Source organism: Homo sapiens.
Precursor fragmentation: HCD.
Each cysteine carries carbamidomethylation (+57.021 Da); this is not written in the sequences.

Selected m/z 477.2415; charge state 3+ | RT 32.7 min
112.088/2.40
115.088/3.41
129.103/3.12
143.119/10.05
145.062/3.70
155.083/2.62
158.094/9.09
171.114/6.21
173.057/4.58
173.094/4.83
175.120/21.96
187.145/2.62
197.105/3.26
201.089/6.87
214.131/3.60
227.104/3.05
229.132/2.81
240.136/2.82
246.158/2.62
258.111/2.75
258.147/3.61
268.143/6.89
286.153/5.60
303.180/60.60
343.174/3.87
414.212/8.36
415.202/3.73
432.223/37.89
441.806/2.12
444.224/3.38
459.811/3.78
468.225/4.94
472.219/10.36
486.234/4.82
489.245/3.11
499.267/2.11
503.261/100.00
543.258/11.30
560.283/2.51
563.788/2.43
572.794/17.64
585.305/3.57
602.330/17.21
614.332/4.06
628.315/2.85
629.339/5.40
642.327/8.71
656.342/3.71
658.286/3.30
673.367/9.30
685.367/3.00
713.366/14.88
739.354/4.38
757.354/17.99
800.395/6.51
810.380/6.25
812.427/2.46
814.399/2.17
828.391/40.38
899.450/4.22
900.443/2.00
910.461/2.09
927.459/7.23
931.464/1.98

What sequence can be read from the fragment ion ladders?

Since the precursor at m/z 477.2415 has charge 3+, its neutral mass is 1428.703 Da.

y series, reading in from the C-terminus, initial value water plus a proton (19.018):
y1 175.120: +156.102 = R
y2 246.158: +71.038 = A
y3 303.180: +57.022 = G
y4 432.223: +129.043 = E
y5 503.261: +71.038 = A
y6 602.330: +99.069 = V
y7 673.367: +71.037 = A
y9 931.464: +258.097 = a mass that would fit E + E
The whole peptide (MH+) lies 498.25 above the last y ion, matching an unread stretch

The b series goes from the N-terminus, and its starting value is a proton (1.007):
b2 173.057: +172.050 = tentatively D + G, order unknown
b(n) 499.267: +326.210 = an unread stretch
b(n) 628.315: +129.048 = E
b(n) 757.354: +129.039 = E
b(n) 828.391: +71.037 = A
b(n) 927.459: +99.068 = V

That gives [172.050][326.210]EEAVAEGAR; these steps do not settle the rest.

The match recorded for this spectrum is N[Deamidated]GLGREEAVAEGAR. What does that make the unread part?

172.050 Da is N[Deamidated]G, whose residues add up to 172.048.
326.210 Da is LGR, whose residues add up to 326.207.
Its calculated mass is 1428.696 Da, and the precursor gives 1428.703.

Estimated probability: 99%
Peak identities:
ion	m/z
imm. R-17	112.088
int. GL-28	143.119
a2	145.062
y1-17	158.094
int. GL	171.114
b2	173.057
int. EA-28	173.094
y1	175.120
int. EA	201.089
int. GR	214.131
y2-17	229.132
y2	246.158
int. AEG	258.111
a3	258.147
y3-17	286.153
y3	303.180
int. GRE	343.174
y4-18	414.212
y4	432.223
int. GREE	472.219
y5-17	486.234
b5	499.267
y5	503.261
y11-18^2	563.788
y11^2	572.794
y6-17	585.305
y6	602.330
b6	628.315
y12^2	629.339
y7-17	656.342
y7	673.367
b7	757.354
a8	800.395
b8-18	810.380
b8	828.391
b9	927.459
y9	931.464